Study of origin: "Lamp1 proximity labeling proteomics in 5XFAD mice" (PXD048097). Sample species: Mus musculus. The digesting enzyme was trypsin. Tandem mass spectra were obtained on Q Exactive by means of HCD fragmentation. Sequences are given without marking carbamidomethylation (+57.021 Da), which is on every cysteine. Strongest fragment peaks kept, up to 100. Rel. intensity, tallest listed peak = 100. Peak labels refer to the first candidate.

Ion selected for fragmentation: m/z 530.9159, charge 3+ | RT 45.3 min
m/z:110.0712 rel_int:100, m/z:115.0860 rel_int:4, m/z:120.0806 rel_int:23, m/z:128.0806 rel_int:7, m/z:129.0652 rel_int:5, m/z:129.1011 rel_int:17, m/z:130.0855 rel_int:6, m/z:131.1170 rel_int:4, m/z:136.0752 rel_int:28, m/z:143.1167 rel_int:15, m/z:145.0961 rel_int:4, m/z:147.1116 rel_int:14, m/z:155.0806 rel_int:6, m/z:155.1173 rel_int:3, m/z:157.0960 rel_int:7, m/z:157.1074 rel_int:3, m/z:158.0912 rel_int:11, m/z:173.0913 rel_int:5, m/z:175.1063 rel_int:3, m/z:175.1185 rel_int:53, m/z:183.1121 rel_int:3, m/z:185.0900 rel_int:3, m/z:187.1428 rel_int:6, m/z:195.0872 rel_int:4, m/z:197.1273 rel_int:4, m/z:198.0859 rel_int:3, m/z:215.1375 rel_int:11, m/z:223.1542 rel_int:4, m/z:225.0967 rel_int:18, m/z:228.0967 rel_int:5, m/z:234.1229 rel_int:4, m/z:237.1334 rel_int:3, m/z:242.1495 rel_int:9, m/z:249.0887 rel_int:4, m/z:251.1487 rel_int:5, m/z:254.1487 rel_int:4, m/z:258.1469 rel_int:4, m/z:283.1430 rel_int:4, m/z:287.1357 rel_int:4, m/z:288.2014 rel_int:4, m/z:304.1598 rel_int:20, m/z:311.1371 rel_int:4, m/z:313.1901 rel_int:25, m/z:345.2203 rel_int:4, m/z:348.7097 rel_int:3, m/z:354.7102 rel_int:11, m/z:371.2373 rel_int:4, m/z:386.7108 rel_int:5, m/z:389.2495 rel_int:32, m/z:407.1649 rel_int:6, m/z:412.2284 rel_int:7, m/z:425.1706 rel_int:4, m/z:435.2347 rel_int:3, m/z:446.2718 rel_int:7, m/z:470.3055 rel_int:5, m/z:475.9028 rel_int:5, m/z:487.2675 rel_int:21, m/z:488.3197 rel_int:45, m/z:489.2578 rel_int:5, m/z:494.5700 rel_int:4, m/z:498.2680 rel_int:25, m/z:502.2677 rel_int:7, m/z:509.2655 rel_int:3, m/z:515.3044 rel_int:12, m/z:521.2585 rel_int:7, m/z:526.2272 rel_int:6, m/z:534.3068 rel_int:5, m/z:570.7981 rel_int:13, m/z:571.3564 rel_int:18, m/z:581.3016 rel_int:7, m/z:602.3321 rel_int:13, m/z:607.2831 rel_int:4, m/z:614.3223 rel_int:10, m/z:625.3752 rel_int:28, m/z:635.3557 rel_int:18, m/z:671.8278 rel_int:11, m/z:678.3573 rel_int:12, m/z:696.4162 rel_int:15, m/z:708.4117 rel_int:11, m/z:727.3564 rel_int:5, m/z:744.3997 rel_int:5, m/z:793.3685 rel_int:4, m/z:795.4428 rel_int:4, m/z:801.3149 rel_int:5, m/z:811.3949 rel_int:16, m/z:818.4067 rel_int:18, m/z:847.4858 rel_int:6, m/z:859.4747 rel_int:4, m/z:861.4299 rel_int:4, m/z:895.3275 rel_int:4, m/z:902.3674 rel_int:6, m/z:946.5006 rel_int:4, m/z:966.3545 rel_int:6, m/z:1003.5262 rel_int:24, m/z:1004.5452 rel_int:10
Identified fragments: 110.0712 is immonium H | 136.0752 is immonium Y | 157.1074 is y1-H2O | 158.0912 is y1-NH3 | 175.1185 is y1 | 185.0900 is b2-CH4SO | 187.1428 is internal-TI-CO | 195.0872 is internal-HG | 197.1273 is internal-TI-H2O | 215.1375 is internal-TI | 225.0967 is internal-SH | 237.1334 is internal-HV | 249.0887 is b2 | 288.2014 is y2 | 313.1901 is y5 2+ | 348.7097 is y6 2+ | 371.2373 is y3-H2O | 389.2495 is y3 | 470.3055 is y4-H2O | 488.3197 is y4 | 502.2677 is y9 2+ | 570.7981 is y10 2+ | 614.3223 is y11 2+ | 625.3752 is y5 | 671.8278 is y12 2+ | 696.4162 is y6 | 859.4747 is y7 | 895.3275 is b8 | 946.5006 is y8 | 966.3545 is b9 | 1003.5262 is y9
Hits:
1. M(ox)TDSHGSYAHVTIR	confident
Mods: oxidation on M1; Molecular formula: C66H103N21O23S; Calculated monoisotopic mass: 1589.7256 Da; Mass error: +0.1 ppm; Backbone bonds with an ion: 12 of 13; Species: Mus musculus; Measured neutral mass: 1589.726 Da